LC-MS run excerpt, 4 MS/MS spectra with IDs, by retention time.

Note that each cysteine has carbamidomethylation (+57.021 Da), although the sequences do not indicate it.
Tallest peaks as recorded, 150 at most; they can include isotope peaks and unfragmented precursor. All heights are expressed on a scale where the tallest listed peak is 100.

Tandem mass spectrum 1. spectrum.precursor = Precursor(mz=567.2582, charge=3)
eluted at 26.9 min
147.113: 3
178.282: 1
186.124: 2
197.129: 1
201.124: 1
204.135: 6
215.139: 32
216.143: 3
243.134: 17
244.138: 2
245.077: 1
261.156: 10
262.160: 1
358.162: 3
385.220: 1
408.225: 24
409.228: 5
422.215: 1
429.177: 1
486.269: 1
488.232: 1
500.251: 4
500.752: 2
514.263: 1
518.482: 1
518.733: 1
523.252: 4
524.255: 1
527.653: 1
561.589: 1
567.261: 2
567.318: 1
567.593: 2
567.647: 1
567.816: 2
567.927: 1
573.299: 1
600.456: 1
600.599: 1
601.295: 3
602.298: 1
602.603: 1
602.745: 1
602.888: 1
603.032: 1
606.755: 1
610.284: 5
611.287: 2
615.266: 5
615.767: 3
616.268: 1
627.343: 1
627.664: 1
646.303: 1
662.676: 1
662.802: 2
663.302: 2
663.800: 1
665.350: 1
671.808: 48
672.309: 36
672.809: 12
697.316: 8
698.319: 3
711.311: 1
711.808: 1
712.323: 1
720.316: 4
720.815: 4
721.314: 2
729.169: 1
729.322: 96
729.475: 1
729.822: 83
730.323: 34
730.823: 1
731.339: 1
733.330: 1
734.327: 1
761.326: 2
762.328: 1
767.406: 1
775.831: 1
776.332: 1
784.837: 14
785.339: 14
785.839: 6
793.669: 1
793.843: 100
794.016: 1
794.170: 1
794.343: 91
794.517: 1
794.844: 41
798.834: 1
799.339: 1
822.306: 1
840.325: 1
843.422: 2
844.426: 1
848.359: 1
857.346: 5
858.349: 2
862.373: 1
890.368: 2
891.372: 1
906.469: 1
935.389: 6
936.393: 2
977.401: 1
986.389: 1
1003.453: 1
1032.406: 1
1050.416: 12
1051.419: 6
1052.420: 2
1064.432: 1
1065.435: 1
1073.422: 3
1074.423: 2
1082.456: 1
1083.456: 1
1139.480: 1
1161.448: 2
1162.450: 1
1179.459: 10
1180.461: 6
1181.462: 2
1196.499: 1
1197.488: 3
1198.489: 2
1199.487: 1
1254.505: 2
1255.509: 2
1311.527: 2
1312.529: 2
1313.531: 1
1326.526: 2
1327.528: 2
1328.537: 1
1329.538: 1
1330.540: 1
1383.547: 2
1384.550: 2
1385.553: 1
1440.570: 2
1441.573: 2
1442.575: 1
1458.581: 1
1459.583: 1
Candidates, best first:
- IEDLRSECSSDFGGK (99%)
PTMs: only the fixed ones
Elemental formula: C69H110N20O28S
Theoretical neutral mass: 1698.7519 Da
Mass error: +0.5 ppm
Order taken from the database: none
Peaks accounted for: 793.843 is y14++ | 729.322 is y13++ | 794.343 is y14++ isotope | 729.822 is y13++ isotope | 671.808 is y12++ | 794.844 is y14++ 2nd isotope | 672.309 is y12++ isotope | 730.323 is y13++ 2nd isotope | 215.139 is a2 | 408.225 is y4 | 243.134 is b2 | 784.837 is y14-H2O++ | 785.339 is y14-H2O++ isotope | 672.809 is y12++ 2nd isotope | 261.156 is y3 | 697.316 is y7 | 785.839 is y14-H2O++ 2nd isotope | 204.135 is y2 | 610.284 is y6 | 857.346 is y8 | 409.228 is y4 isotope | 615.266 is y11++ | 720.815 is y13-NH3++ | 523.252 is y5 | 720.316 is b12++ | 1073.422 is y10 | 147.113 is y1 | 216.143 is a2 isotope | 358.162 is b3 | 698.319 is y7 isotope | 615.767 is y11++ isotope | 843.422 is b7 | 567.261 is p+++ | 858.349 is y8 isotope | 721.314 is y13-NH3++ isotope | 244.138 is b2 isotope | 567.593 is p+++ isotope | 662.802 is y12-H2O++ | 611.287 is y6 isotope | 1074.423 is y10 isotope | 663.302 is y12-H2O++ isotope | 186.124 is y2-H2O | 567.927 is p+++ 2nd isotope | 844.426 is b7 isotope | 486.269 is internal-LRSE | 524.255 is y5 isotope | 262.160 is y3 isotope | 616.268 is y11++ 2nd isotope | 385.220 is internal-DLR | 514.263 is internal-EDLR | 422.215 is b7++ | 627.343 is b5 | 606.755 is y11-NH3++ | 711.808 is b12-H2O++ isotope | 1003.453 is b8 | 561.589 is p-NH3+++ | 245.077 is internal-ED | 986.389 is y9 | 711.311 is b12-H2O++ | 663.800 is y12-H2O++ 2nd isotope | 840.325 is y8-NH3 | 429.177 is y8++ | 730.823 is y13++ 3rd isotope

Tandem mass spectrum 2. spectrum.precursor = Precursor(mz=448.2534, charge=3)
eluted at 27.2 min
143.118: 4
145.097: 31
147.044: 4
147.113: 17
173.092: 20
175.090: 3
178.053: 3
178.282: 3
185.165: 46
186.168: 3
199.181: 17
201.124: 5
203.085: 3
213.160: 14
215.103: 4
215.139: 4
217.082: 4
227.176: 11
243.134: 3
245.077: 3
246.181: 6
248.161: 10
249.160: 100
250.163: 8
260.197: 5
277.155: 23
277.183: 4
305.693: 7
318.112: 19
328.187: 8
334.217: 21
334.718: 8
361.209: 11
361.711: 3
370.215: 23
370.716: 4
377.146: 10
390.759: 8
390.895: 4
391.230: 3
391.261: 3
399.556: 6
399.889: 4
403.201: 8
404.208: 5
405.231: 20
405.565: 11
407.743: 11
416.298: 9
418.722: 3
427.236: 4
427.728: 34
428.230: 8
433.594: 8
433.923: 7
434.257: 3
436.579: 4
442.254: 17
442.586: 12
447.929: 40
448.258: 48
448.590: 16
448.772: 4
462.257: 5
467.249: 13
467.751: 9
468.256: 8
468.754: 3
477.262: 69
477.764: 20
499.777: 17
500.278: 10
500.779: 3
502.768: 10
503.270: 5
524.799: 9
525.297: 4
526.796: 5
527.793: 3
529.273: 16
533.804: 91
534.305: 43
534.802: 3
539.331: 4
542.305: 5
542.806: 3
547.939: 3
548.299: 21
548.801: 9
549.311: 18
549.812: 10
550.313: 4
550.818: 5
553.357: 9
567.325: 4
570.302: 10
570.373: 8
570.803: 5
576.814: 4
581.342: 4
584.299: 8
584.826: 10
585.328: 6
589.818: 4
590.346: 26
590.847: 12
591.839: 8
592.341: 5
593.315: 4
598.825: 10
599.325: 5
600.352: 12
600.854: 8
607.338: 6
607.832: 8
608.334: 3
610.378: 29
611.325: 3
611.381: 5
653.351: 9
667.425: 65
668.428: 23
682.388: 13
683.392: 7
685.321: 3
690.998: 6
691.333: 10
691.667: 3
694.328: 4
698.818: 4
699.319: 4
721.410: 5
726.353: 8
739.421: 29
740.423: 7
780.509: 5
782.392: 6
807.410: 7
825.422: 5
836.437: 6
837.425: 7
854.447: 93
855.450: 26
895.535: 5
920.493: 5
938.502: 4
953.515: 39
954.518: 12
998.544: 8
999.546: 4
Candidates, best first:
- YLIVDEGHRIK (99%)
PTMs: none
Elemental formula: C61H99N17O17
Theoretical neutral mass: 1341.7405 Da
Mass error: -1.6 ppm
Order taken from the database: none
Peaks accounted for: 249.160 is a2 | 854.447 is y7 | 533.804 is y9++ | 477.262 is y8++ | 448.258 is p+++ | 185.165 is internal-IV-CO | 534.305 is y9++ isotope | 953.515 is y8 | 427.728 is y7++ | 739.421 is y6 | 610.378 is y5 | 855.450 is y7 isotope | 590.346 is y10++ | 277.155 is b2 | 370.215 is y6++ | 477.764 is y8++ isotope | 199.181 is internal-LI-CO | 147.113 is y1 | 442.254 is p-H2O+++ | 448.590 is p+++ isotope | 213.160 is internal-IV | 954.518 is y8 isotope | 590.847 is y10++ isotope | 442.586 is p-H2O+++ isotope | 227.176 is internal-LI | 361.209 is y6-H2O++ | 598.825 is b10++ | 553.357 is y4 | 416.298 is y3 | 524.799 is y9-H2O++ | 428.230 is y7++ isotope | 328.187 is internal-IVD | 250.163 is a2 isotope | 837.425 is y7-NH3 | 740.423 is y6 isotope | 305.693 is y5++ | 836.437 is y7-H2O | 611.381 is y5 isotope | 260.197 is y2 | 599.325 is b10++ isotope | 721.410 is y6-H2O | 215.103 is internal-VD | 525.297 is y9-H2O++ isotope | 589.818 is b10-H2O++ | 370.716 is y6++ isotope | 217.082 is internal-DE-CO | 581.342 is y10-H2O++ | 277.183 is y4++ | 418.722 is y7-H2O++ | 245.077 is internal-DE | 186.168 is internal-IV-CO isotope | 534.802 is y9++ 2nd isotope | 361.711 is y6-H2O++ isotope

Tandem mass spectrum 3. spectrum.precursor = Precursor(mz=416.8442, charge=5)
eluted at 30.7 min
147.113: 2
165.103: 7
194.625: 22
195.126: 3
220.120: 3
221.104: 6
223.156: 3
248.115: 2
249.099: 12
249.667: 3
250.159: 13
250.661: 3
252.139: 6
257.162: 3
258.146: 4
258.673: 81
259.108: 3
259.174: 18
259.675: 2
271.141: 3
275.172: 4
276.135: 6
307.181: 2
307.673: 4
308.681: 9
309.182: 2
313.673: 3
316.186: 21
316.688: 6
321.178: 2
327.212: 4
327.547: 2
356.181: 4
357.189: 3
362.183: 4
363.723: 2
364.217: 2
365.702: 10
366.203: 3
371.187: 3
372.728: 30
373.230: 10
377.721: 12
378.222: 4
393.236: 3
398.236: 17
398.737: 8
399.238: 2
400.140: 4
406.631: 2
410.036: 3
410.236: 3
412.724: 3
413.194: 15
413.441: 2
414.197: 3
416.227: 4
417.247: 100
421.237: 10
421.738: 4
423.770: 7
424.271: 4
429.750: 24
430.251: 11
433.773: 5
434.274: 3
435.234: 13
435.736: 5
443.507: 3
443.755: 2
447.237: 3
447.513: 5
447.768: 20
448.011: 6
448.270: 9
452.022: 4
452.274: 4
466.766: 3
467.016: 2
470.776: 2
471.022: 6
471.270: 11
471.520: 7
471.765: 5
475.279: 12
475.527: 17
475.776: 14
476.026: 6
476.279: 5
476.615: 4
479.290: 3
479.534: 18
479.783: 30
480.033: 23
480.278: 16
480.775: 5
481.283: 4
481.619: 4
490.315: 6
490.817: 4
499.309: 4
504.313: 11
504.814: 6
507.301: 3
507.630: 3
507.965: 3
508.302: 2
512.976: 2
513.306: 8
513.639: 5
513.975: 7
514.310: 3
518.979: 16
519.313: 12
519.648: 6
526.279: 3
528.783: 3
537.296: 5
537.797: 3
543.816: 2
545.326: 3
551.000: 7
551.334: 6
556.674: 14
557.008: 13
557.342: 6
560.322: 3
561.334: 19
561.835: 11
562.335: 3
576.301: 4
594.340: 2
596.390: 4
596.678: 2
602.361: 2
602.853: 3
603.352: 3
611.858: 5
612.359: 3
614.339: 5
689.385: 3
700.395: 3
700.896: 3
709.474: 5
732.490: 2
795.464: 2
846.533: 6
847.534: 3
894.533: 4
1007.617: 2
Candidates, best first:
- FQHILRVLNTNIDGRRK (99%)
PTMs: none
Elemental formula: C91H154N32O24
Theoretical neutral mass: 2079.1814 Da
Mass error: +1.6 ppm
Order taken from the database: F1-Q2, L5-R6, G14-R16
Peaks accounted for: 258.673 is y4++ | 372.728 is y6++ | 429.750 is y7++ | 316.186 is y5++ | 447.768 is b7++ | 561.334 is b9++ | 259.174 is y4++ isotope | 398.236 is b6++ | 518.979 is y13+++ | 480.278 is y8++ | 413.194 is b3 | 556.674 is y14+++ | 250.159 is y4-NH3++ | 557.008 is y14+++ isotope | 519.313 is y13+++ isotope | 471.270 is y8-H2O++ | 504.313 is b8++ | 430.251 is y7++ isotope | 561.835 is b9++ isotope | 373.230 is y6++ isotope | 421.237 is y7-NH3++ | 448.270 is b7++ isotope | 398.737 is b6++ isotope | 276.135 is b2 | 557.342 is y14+++ 2nd isotope | 504.814 is b8++ isotope | 316.688 is y5++ isotope | 519.648 is y13+++ 2nd isotope | 471.765 is y8-NH3++ | 614.339 is y5-NH3 | 611.858 is b10++ | 480.775 is y8++ isotope | 537.296 is y9++ | 307.673 is y5-NH3++ | 894.533 is b7 | 421.738 is y7-NH3++ isotope | 499.309 is y4-NH3 | 259.108 is b2-NH3 | 526.279 is b4 | 612.359 is b10++ isotope | 250.661 is y4-NH3++ isotope | 528.783 is y9-NH3++ | 414.197 is b3 isotope | 602.853 is b10-H2O++ | 562.335 is b9++ 2nd isotope | 537.797 is y9++ isotope | 603.352 is b10-H2O++ isotope | 1007.617 is b8 | 413.441 is p-NH3^5 | 795.464 is b6 | 364.217 is y6-NH3++ | 307.181 is y5-H2O++ | 363.723 is y6-H2O++ | 602.361 is y15+++ | 147.113 is y1 | 259.675 is y4++ 2nd isotope | 399.238 is b6++ 2nd isotope

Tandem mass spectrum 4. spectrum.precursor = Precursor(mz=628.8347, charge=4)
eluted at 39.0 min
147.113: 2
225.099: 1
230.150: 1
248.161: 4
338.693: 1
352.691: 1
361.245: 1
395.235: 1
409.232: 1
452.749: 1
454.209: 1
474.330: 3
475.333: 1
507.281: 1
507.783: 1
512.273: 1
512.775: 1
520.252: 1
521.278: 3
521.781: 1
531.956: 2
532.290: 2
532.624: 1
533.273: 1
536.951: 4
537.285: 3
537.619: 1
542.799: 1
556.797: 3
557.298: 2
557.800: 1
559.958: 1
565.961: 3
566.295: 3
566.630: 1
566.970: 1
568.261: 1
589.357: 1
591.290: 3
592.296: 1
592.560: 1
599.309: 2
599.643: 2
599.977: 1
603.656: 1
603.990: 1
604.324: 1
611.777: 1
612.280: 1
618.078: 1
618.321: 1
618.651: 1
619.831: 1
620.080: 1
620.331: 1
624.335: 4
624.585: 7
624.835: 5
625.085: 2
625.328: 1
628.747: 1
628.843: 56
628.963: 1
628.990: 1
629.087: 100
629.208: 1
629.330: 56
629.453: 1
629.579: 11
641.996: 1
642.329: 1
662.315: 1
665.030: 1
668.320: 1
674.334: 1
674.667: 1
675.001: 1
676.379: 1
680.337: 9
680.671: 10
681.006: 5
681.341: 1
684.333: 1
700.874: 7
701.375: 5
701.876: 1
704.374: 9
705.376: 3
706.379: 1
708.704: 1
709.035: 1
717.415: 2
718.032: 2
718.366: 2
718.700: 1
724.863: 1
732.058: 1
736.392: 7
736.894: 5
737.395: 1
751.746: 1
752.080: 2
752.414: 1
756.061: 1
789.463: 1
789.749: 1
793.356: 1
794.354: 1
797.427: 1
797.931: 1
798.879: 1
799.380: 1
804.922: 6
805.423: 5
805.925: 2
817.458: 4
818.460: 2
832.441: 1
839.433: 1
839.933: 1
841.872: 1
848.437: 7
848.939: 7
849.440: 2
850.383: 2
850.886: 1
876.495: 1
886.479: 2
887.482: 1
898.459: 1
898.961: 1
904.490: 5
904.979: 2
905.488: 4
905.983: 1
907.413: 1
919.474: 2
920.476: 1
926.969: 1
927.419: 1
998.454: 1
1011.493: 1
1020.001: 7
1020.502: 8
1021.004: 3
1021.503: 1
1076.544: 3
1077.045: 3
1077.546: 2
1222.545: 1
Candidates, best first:
- YRAEALLSHAPRLDSDGADLLTK (99%)
PTMs: none
Elemental formula: C109H178N32O36
Theoretical neutral mass: 2511.3082 Da
Mass error: +0.6 ppm
Order taken from the database: Y1-E4, P11-D14
Peaks accounted for: 680.671 is b19+++ isotope | 680.337 is b19+++ | 704.374 is b6 | 1020.502 is b19++ isotope | 848.437 is y16++ | 624.585 is p-NH3++++ | 736.392 is y14++ | 1020.001 is b19++ | 700.874 is y13++ | 848.939 is y16++ isotope | 804.922 is y15++ | 736.894 is y14++ isotope | 624.835 is p-NH3++++ isotope | 701.375 is y13++ isotope | 904.490 is b8 | 805.423 is y15++ isotope | 681.006 is b19+++ 2nd isotope | 536.951 is y15+++ | 817.458 is b7 | 624.335 is p-H2O++++ | 248.161 is y2 | 905.488 is y17++ isotope | 537.285 is y15+++ isotope | 1021.004 is b19++ 2nd isotope | 591.290 is b5 | 1077.045 is b20++ isotope | 565.961 is y16+++ | 1076.544 is b20++ | 566.295 is y16+++ isotope | 705.376 is b6 isotope | 521.278 is b9++ | 556.797 is b10++ | 474.330 is y4 | 849.440 is y16++ 2nd isotope | 531.956 is b14+++ | 718.366 is b20+++ isotope | 532.290 is b14+++ isotope | 147.113 is y1 | 599.643 is b16+++ isotope | 718.032 is b20+++ | 717.415 is y7 | 904.979 is y17++ | 599.309 is b16+++ | 886.479 is b8-H2O | 1077.546 is b20++ 2nd isotope | 557.298 is b10++ isotope | 818.460 is b7 isotope | 625.085 is p-NH3++++ 2nd isotope | 919.474 is y9 | 805.925 is y15++ 2nd isotope | 737.395 is y14++ 2nd isotope | 701.876 is y13++ 2nd isotope | 603.990 is y17+++ isotope | 603.656 is y17+++ | 512.273 is b9-H2O++ | 521.781 is b9++ isotope | 537.619 is y15+++ 2nd isotope | 718.700 is b20+++ 2nd isotope | 566.630 is y16+++ 2nd isotope | 681.341 is b19+++ 3rd isotope | 592.296 is b5 isotope | 230.150 is y2-H2O | 618.321 is b17+++ | 676.379 is a6 | 361.245 is y3 | 1021.503 is b19++ 3rd isotope | 532.624 is b14+++ 2nd isotope | 512.775 is b9-H2O++ isotope | 887.482 is b8-H2O isotope | 839.933 is y16-NH3++ | 898.459 is b16++ | 520.252 is b4 | 599.977 is b16+++ 2nd isotope | 352.691 is b6++ | 920.476 is y9 isotope | 839.433 is y16-H2O++ | 905.983 is y17++ 2nd isotope | 1011.493 is b19-NH3++ | 604.324 is y17+++ 2nd isotope | 876.495 is a8 | 452.749 is b8++ | 797.427 is b14++ | 789.463 is a7 | 618.651 is b17+++ isotope | 475.333 is y4 isotope | 641.996 is b18+++ | 589.357 is y5 | 926.969 is b17++ | 706.379 is b6 2nd isotope | 642.329 is b18+++ isotope | 409.232 is b7++ | 225.099 is internal-SH | 898.961 is b16++ isotope | 566.970 is y16+++ 3rd isotope | 832.441 is y8 | 797.931 is b14++ isotope | 665.030 is y19+++ | 557.800 is b10++ 2nd isotope | 684.333 is internal-PRLDSD

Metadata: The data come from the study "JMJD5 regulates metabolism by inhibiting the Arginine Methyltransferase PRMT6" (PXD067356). Organisms in this study: Homo sapiens and Mus musculus. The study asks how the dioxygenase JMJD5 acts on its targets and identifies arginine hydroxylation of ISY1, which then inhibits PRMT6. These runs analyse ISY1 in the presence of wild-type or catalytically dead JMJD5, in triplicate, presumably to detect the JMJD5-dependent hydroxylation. Sample details: genotype: JMJD5 wild type. The proteins had been digested by trypsin. The fragmentation method was HCD, and the measurements were made on Orbitrap Fusion Lumos.